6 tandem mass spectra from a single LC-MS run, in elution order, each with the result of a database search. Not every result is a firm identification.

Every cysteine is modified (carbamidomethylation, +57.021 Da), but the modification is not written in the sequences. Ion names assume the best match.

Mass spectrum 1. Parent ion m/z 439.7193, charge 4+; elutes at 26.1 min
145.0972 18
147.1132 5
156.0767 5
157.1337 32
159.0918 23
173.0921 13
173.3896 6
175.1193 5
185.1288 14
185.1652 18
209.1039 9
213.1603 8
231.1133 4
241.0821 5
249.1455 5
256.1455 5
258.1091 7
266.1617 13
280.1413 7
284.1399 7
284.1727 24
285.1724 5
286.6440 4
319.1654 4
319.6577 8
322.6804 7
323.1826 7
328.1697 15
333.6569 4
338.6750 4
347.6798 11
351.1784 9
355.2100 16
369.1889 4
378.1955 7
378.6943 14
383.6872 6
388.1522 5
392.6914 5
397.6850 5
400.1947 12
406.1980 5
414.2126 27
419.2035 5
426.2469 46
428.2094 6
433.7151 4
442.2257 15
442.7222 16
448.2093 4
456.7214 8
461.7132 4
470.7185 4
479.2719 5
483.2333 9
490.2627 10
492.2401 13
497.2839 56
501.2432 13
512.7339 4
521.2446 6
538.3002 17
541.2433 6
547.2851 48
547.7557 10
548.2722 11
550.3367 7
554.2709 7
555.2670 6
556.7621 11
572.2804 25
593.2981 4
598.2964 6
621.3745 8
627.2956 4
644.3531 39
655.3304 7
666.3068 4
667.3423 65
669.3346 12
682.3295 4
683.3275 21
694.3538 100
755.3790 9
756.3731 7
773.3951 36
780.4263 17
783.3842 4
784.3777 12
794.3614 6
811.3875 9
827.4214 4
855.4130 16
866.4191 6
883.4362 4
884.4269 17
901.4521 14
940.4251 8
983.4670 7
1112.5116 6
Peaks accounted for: 147.1132: y1 +K | 284.1727: y2 +H | 355.2100: y3 +A | 426.2469: y4 +A | 497.2839: y5 +A | 249.1455: y5++ | 644.3531: y6 +F | 322.6804: y6++ | 773.3951: y7 +E | 901.4521: y8 +Q | 173.0921: b2 +AT | 572.2804: b5 +QRD | 286.6440: b5++ | 669.3346: b6 +P | 855.4130: b7 +W | 428.2094: b7++ | 983.4670: b8 +Q | 492.2401: b8++ | 1112.5116: b9 +E | 556.7621: b9++ | 266.1617: y2-H2O | 755.3790: y7-H2O | 756.3731: y7-NH3 | 378.1955: y7-H2O++ | 883.4362: y8-H2O | 884.4269: y8-NH3 | 442.2257: y8-H2O++ | 442.7222: y8-NH3++ | 783.3842: y13-H2O++ | 554.2709: b5-H2O | 419.2035: b7-H2O++ | 483.2333: b8-H2O++ | 547.7557: b9-H2O++ | 145.0972: a2 | 827.4214: a7 | 209.1039: int. AH | 256.1455: int. PW-CO | 258.1091: int. QE | 280.1413: int. AAH | 284.1399: int. PW | 351.1784: int. AAAH | 369.1889: int. RDP | 400.1947: int. QRD | 501.2432: int. TQRD | 541.2433: int. PWQE | 555.2670: int. RDPW | 159.0918: Imm-W
ID: ATQRDPWQEFAAAHK
Confidence: high, 99%
Formula: C78H114N24O23
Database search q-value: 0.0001
Species: Ferrimicrobium acidiphilum
Residues the ladder does not order: A1-T2, Q3-D5

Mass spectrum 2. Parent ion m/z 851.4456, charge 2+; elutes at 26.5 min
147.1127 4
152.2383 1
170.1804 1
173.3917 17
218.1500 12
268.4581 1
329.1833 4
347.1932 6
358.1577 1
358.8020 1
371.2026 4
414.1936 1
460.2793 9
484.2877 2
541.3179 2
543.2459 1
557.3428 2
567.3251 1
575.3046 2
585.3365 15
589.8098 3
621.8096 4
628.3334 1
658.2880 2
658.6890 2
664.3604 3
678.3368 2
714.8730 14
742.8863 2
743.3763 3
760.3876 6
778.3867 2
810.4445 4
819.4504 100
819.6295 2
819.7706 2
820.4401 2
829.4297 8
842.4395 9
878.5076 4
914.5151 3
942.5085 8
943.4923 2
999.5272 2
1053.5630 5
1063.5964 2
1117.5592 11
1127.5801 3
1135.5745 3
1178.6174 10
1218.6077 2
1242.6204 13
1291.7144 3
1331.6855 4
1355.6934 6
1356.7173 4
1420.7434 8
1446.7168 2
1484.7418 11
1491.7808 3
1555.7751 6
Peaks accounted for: 147.1127: y1 +K | 218.1500: y2 +A | 347.1932: y3 +E | 460.2793: y4 +I | 575.3046: y5 +D | 760.3876: y7 +GQ | 1117.5592: y10 +PM[Oxidation]I | 1218.6077: y11 +T | 1331.6855: y12 +L | 1446.7168: y13 +D | 371.2026: b3 +VRD | 484.2877: b4 +L | 585.3365: b5 +T | 829.4297: b7 +PM[Oxidation] | 942.5085: b8 +I | 999.5272: b9 +G | 1127.5801: b10 +Q | 1242.6204: b11 +D | 621.8096: b11++ | 1355.6934: b12 +I | 1484.7418: b13 +E | 742.8863: b13++ | 1555.7751: b14 +A | 778.3867: b14++ | 329.1833: y3-H2O | 1053.5630: y10-CH4SO | 567.3251: b5-H2O | 878.5076: b8-CH4SO | 1063.5964: b10-CH4SO | 1178.6174: b11-CH4SO | 1420.7434: b13-CH4SO | 1491.7808: b14-CH4SO | 557.3428: a5 | 914.5151: a8 | 819.4504: precursor-CH4SO++ | 842.4395: precursor-H2O++ | 658.2880: int. PM[Oxidation]IGQD
ID: VRDLTPM[Oxidation]IGQDIEAK
Confidence: high, 99%
Formula: C72H124N20O25S
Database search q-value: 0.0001
Species: Ferrimicrobium acidiphilum
Residues the ladder does not order: V1-R2, P6-M7

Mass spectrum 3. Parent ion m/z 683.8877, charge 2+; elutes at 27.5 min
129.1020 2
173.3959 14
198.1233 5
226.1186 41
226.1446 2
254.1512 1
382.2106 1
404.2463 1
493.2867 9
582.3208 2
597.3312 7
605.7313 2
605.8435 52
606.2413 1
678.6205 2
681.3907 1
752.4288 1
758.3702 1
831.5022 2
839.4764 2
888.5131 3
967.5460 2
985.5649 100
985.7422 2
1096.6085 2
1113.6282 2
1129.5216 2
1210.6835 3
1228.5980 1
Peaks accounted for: 404.2463: y4 | 831.5022: y9 | 888.5131: y10 +G | 985.5649: y11 +P | 493.2867: y11++ | 1113.6282: y12 +Q | 1210.6835: y13 +P | 605.8435: y13++ | 254.1512: b3 +GVP | 382.2106: b4 +Q | 967.5460: y11-H2O | 1096.6085: y12-NH3 | 597.3312: y13-NH3++ | 129.1020: a2 | 198.1233: int. PQ-CO | 226.1186: int. PQ
ID: GVPQPGGSLAVVASK
Confidence: fairly high, 90%
Formula: C60H103N17O19
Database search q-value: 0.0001
Species: Ferrimicrobium acidiphilum
Residues the ladder does not order: G1-V2, G7-V11, V12-K15

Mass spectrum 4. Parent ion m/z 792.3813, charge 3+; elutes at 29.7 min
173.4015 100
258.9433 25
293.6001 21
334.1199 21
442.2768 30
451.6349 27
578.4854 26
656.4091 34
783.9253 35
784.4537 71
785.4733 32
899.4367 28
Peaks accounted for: 442.2768: y4 | 656.4091: y6 +IT | 784.4537: y7 +Q
ID: GSDM[Oxidation]ETGQHVFETGVQITPAVR
Confidence: low, 60%
Lower-ranked matches: something else, low, 40%

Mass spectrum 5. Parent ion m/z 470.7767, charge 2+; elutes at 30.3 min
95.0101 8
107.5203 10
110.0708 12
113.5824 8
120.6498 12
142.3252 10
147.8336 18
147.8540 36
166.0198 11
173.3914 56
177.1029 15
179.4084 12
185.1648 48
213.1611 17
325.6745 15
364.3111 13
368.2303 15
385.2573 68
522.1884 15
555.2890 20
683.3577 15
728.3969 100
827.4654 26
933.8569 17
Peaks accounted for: 385.2573: y3 +PIR | 728.3969: y6 +DLD | 827.4654: y7 +V | 213.1611: b2 +IV | 368.2303: y3-NH3 | 185.1648: a2
ID: IVDLDPIR
Confidence: fairly high, 90%
Formula: C42H73N11O13
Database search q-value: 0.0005
Species: Ferrimicrobium acidiphilum
Residues the ladder does not order: D3-D5, P6-R8

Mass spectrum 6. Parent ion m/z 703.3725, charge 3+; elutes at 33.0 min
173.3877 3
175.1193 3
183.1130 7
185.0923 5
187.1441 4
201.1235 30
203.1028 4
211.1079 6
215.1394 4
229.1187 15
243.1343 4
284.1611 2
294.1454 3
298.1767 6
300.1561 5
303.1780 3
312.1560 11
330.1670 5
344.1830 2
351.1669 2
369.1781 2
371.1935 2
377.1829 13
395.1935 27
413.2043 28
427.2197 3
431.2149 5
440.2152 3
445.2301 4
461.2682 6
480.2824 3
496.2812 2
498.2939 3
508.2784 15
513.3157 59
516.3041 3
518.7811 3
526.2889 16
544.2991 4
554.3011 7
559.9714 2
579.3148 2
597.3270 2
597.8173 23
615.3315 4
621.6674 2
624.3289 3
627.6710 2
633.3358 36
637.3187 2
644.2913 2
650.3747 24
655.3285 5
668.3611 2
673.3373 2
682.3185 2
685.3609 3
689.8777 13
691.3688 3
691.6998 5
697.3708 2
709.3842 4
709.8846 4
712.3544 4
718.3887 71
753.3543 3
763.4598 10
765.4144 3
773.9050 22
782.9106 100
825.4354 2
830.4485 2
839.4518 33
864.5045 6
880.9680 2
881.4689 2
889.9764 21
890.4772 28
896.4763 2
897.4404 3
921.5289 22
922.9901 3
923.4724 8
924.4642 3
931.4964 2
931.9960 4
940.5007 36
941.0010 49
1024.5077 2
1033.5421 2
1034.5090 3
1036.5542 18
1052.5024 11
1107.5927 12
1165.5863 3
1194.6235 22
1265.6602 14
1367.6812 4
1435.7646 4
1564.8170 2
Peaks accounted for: 175.1193: y1 +R | 303.1780: y2 +Q | 513.3157: y4 +PL | 650.3747: y5 +H | 763.4598: y6 +L | 864.5045: y7 +T | 921.5289: y8 +G | 461.2682: y8++ | 1036.5542: y9 +D | 518.7811: y9++ | 1107.5927: y10 +A | 554.3011: y10++ | 1194.6235: y11 +S | 597.8173: y11++ | 1265.6602: y12 +A | 633.3358: y12++ | 689.8777: y13++ +L | 1435.7646: y14 +G | 718.3887: y14++ | 1564.8170: y15 +E | 782.9106: y15++ | 839.4518: y16++ +I | 889.9764: y17++ +T | 940.5007: y18++ +T | 229.1187: b2 +EV | 330.1670: b3 +T | 431.2149: b4 +T | 544.2991: b5 +I | 673.3373: b6 +E | 624.3289: y12-H2O++ | 709.3842: y14-H2O++ | 773.9050: y15-H2O++ | 830.4485: y16-H2O++ | 880.9680: y17-H2O++ | 881.4689: y17-NH3++ | 931.4964: y18-H2O++ | 211.1079: b2-H2O | 312.1560: b3-H2O | 413.2043: b4-H2O | 526.2889: b5-H2O | 655.3285: b6-H2O | 712.3544: b7-H2O | 825.4354: b8-H2O | 896.4763: b9-H2O | 201.1235: a2 | 516.3041: a5 | 697.3708: precursor-H2O+++ | 185.0923: int. TT-H2O | 187.1441: int. TI-CO | 203.1028: int. TT | 215.1394: int. TI | 243.1343: int. IE | 300.1561: int. IEG | 344.1830: int. TIE | 371.1935: int. EGLA | 445.2301: int. TTIE | 709.8846: y14-H2O++ iso1 | 890.4772: y17++ iso1 | 931.9960: y18-H2O++ iso1 | 941.0010: y18++ iso1
ID: EVTTIEGLASADGTLHPLQR
Confidence: high, 99%
Formula: C90H150N26O32
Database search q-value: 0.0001
Species: Ferrimicrobium acidiphilum
Residues the ladder does not order: E1-V2, P17-L18

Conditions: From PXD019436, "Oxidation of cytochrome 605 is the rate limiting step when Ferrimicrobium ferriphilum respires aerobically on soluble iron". Species: Ferrimicrobium acidiphilum DSM 19497. Conditions of this sample: run type: fraction series; strain: DSM 19497; material: cells; fraction: basic reverse phase fraction 09. Enzyme used for proteolysis: trypsin. Which instrument and fragmentation? Orbitrap Fusion and HCD.